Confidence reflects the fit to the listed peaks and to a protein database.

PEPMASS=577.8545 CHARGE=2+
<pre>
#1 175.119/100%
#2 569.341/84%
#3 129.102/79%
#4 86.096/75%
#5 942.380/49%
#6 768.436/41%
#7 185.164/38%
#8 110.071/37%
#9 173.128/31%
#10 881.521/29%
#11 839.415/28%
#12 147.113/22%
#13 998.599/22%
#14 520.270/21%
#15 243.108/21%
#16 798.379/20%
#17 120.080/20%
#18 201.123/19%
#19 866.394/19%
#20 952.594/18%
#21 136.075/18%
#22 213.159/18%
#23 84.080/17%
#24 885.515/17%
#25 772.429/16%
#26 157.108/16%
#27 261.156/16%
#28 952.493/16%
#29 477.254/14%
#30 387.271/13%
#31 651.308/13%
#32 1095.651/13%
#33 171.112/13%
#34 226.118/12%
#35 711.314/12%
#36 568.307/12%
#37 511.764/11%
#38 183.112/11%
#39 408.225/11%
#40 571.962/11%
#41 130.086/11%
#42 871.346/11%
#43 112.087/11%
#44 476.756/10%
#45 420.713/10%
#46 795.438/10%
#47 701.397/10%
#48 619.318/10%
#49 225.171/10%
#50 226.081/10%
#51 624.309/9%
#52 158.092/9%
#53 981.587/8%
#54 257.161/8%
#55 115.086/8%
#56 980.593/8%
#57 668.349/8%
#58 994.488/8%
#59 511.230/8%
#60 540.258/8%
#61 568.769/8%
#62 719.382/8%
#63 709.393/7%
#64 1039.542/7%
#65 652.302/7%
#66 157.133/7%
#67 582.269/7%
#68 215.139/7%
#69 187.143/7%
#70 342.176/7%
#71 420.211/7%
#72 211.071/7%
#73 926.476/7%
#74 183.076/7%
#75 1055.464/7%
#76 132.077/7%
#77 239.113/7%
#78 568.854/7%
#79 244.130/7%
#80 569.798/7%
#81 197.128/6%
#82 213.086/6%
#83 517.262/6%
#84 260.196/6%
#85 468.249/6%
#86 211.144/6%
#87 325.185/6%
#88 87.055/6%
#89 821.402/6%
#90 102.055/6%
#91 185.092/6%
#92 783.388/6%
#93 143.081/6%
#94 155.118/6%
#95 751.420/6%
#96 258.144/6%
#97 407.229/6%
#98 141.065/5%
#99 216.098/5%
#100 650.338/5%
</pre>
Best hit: RIIAAGGELVR - 99%
Modifications: none | Formula: C50H91N17O14 | Precursor mass error: +1.1 ppm | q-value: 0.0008 | From protein: 4-hydroxy-3-methylbut-2-en-1-yl diphosphate synthase (flavodoxin) (ispG, A0A2M8M905) | Position in protein: 50-60 | Precursor neutral mass: 1153.694 Da
Marked peaks:
mz,ion
175.119,y1
387.271,y3
701.397,y7
772.429,y8
885.515,y9
998.599,y10
768.436,b8
881.521,b9
980.593,b10
157.108,y1-18
158.092,y1-17
257.161,y2-17
952.594,a10
568.854,precursor-18^2
569.341,precursor-17^2
86.096,immonium L/I
102.055,immonium E
112.087,immonium R-17
Another precursor seems to contribute: VLAC[Carbamidomethyl]EAC[Carbamidomethyl]GFK (2+), giving y1 147.113, b2 213.159, y4 511.230, y5 582.269, y6 711.314, y7 871.346, y8 942.380, y9 1055.464

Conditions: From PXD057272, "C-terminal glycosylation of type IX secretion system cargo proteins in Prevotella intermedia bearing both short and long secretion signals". Sample from Prevotella intermedia ATCC 25611 = DSM 20706. Conditions of this sample: strain: ATCC 25611; medium: brain-heart infusion and tryptic soy broth with hemin, vitamin K and cysteine; time: 24 h growth. The proteins underwent trypsin digestion. Spectra were acquired on Orbitrap Fusion Lumos.